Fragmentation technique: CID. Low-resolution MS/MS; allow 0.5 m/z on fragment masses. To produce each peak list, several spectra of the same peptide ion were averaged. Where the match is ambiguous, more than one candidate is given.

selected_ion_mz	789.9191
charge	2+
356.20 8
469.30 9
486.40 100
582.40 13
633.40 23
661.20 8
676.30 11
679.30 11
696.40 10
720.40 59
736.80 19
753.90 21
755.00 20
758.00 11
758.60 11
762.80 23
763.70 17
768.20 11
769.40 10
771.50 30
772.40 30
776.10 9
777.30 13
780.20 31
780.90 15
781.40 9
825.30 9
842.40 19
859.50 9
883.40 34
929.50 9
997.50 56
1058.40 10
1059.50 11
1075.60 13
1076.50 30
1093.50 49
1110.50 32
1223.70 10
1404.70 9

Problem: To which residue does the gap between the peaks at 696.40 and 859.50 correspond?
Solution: Difference 163.10, in line with tyrosine (Y) (residue mass 163.06).

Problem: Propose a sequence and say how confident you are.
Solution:
* INQLLNYSM[Oxidation]PTLR (prob. 0.99)

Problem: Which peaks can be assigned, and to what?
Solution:
b3+	356.20
b4+	469.30
y4+	486.40
b5+	582.40
y5+	633.40
y11++	676.30
b6+	696.40
y6+	720.40
precursor-H2O++	780.90
b7-NH3+	842.40
b7+	859.50
y7+	883.40
b8-NH3+	929.50
y8+	997.50
b9-H2O+	1075.60
b9-NH3+	1076.50
b9+	1093.50
y9+	1110.50
y10+	1223.70
b12+	1404.70

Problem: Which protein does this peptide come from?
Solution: Nucleoporin nup120 (nup120, O43044), residues 984 to 996.

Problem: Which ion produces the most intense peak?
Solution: Ion y4+ is the peak at m/z 486.40: the last 4 residues (PTLR), charge 1+.

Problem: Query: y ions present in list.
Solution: y4, y5, y6, y7, y8, y9, y10 and y11.

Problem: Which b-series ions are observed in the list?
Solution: b3, b4, b5, b6, b7, b9 and b12.